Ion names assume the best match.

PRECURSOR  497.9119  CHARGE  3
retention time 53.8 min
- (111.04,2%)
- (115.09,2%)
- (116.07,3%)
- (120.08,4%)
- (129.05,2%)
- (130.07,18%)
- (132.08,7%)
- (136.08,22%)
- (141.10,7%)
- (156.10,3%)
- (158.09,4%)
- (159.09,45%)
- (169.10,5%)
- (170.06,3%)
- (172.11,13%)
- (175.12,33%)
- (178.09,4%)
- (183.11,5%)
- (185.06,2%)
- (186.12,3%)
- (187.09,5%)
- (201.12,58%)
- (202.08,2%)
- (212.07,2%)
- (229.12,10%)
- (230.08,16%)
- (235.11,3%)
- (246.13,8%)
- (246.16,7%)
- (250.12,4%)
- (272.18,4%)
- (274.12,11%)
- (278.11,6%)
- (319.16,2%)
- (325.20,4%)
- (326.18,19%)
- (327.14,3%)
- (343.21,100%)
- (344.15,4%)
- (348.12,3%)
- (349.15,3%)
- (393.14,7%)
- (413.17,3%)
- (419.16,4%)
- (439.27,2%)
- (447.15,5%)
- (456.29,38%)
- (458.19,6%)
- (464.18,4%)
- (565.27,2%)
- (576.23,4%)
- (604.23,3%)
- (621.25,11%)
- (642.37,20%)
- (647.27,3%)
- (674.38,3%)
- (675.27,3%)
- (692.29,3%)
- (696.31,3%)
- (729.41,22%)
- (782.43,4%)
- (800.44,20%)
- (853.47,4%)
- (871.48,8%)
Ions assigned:
  136.08 immonium Y
  141.10 int(PA-CO)
  158.09 y1-NH3
  159.09 immonium W
  169.10 int(PA)
  172.11 y3^2
  175.12 y1
  201.12 a2
  202.08 int(DN-CO)
  229.12 b2
  230.08 int(DN)
  235.11 int(YA)
  246.13 int(SW-CO)
  246.16 y2
  250.12 int(NY-CO)
  274.12 int(SW)
  278.11 int(NY)
  325.20 y3-H2O
  326.18 y3-NH3
  343.21 y3
  344.15 b3
  349.15 int(NYA)
  393.14 int(DNY)
  439.27 y4-NH3
  456.29 y4
  458.19 b4
  464.18 int(DNYA)
  604.23 b5-NH3
  621.25 b5
  642.37 y5
  675.27 b6-NH3
  692.29 b6
  729.41 y6
  782.43 y7-H2O
  800.44 y7
  853.47 y8-H2O
  871.48 y8
Ranking:
1) DLDNYAASWLPAR | 99%
Mods: none
Precursor mass error: -1.0 ppm
Backbone bonds with an ion: 11 of 12
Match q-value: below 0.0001
Species: Gibberella zeae
Observed mass: 1490.714 Da
Order not shown by the fragments: D1-L2

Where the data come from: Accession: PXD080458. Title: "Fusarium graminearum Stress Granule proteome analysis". Species of origin: Fusarium graminearum. Sample details: extract: stress granule-enriched fraction. The proteins underwent trypsin digestion. Acquired on Q Exactive.